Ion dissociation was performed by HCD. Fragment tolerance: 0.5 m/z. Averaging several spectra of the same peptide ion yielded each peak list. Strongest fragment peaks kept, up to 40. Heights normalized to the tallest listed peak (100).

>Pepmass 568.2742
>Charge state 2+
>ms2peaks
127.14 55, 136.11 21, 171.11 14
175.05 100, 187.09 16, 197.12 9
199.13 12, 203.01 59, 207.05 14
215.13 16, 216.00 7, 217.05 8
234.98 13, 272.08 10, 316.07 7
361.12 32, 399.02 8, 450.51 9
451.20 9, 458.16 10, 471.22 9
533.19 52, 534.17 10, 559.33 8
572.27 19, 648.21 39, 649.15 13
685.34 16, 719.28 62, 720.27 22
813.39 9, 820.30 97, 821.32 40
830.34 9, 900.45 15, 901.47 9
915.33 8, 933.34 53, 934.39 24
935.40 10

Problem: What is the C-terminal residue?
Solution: R = arginine.

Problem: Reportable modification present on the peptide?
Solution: None to report.

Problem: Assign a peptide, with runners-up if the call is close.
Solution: AMLTADGDSVR
Certainty: confident, 99%

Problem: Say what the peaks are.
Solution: 175.05: y_1 or a_2, 203.01: b_2, 316.07: b_3, 361.12: y_3, 458.16: y_4-H2O or y_9-H2O(2+), 533.19: y_5, 534.17: y_5+i, 559.33: p-H2O(2+), 648.21: y_6, 649.15: y_6+i, 719.28: y_7, 720.27: y_7+i, 820.30: y_8, 821.32: y_8+i, 915.33: y_9-H2O, 933.34: y_9, 934.39: y_9+i

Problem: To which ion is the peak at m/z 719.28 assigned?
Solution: The ion y_7 gives the peak at m/z 719.28; it corresponds to the last 7 residues (ADGDSVR), charge 1+.

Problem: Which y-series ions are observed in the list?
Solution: y3, y5, y6, y7, y8 and y9.